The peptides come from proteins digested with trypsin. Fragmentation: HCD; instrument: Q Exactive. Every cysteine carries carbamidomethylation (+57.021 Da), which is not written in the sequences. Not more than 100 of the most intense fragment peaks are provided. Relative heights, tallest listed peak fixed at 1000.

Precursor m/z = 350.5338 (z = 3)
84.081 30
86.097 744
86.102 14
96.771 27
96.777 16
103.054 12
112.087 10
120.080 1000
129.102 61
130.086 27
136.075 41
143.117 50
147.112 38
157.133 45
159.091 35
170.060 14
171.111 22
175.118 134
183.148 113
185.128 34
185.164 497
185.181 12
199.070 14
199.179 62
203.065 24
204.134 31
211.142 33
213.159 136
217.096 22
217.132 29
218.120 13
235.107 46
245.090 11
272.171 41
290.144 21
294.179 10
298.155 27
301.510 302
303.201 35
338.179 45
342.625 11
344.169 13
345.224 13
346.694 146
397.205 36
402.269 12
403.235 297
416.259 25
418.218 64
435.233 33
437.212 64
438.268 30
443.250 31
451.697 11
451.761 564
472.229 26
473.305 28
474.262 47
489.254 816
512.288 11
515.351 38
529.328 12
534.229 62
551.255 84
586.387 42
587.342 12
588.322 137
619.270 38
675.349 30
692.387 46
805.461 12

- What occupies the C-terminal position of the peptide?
  It is arginine (R).

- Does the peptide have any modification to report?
  No, nothing to report.

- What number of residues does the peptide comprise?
  Number of residues: 8.

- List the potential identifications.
  1. FPIYTRPR, confident

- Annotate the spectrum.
  175.118,y1
272.171,y2
692.387,y5
346.694,y5++
805.461,y6
403.235,y6++
451.761,y7++
301.510,y7+++
512.288,y4-NH3
675.349,y5-NH3
338.179,y5-NH3++
443.250,y7-NH3++
217.132,a2
183.148,internal PI-CO
211.142,internal PI
86.097,L/I immonium
112.087,R-NH3 immonium
120.080,F immonium
136.075,Y immonium